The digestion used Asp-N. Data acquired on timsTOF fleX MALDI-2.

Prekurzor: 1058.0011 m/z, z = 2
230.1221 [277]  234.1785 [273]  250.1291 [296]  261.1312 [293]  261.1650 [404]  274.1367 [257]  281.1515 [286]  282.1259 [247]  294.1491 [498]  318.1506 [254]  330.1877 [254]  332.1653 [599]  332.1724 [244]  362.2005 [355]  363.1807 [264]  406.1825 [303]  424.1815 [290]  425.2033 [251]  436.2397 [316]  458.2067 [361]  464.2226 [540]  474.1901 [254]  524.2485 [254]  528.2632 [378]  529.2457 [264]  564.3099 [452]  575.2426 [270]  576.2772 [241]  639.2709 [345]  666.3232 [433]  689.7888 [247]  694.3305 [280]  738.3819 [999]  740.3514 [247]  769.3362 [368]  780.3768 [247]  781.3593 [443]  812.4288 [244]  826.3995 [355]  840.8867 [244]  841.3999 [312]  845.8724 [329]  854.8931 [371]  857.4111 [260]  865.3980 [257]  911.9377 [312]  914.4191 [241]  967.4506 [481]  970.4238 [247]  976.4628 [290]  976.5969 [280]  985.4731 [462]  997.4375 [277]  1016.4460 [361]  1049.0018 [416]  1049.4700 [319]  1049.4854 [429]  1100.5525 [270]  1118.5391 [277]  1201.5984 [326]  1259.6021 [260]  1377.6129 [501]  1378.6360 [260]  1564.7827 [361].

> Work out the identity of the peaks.
294.1491 = y2+ +FQ, 738.3819 = y6+, 1100.5525 = y9+ +PQH, 1201.5984 = y10+ +T, 976.4628 = y16++, 424.1815 = b3+ +YPY, 639.2709 = b5+ +QS, 914.4191 = b7+ +FQ, 1377.6129 = b11+, 781.3593 = b13++ +PS, 854.8931 = b14++ +F, 985.4731 = y8-H2O+, 967.4506 = y16-H2O++, 406.1825 = b3-H2O+, 997.4375 = b8-H2O+, 845.8724 = b14-H2O++, 1049.0018 = prec-H2O++, 1049.4854 = prec-NH3++, 464.2226 = int. TPQH, 694.3305 = int. PQHPSF

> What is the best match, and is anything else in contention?
  YPYQSFQTPQHPSFLFQ [0.99]

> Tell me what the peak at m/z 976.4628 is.
Ion: y16++. m/z: 976.4628. Corresponds to the last 16 residues (PYQSFQTPQHPSFLFQ), charge 2+.

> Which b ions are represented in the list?
b3, b5, b7, b11, b13 and b14.

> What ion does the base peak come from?
That's y6+ at m/z 738.3819, in other words the last 6 residues (PSFLFQ), charge 1+.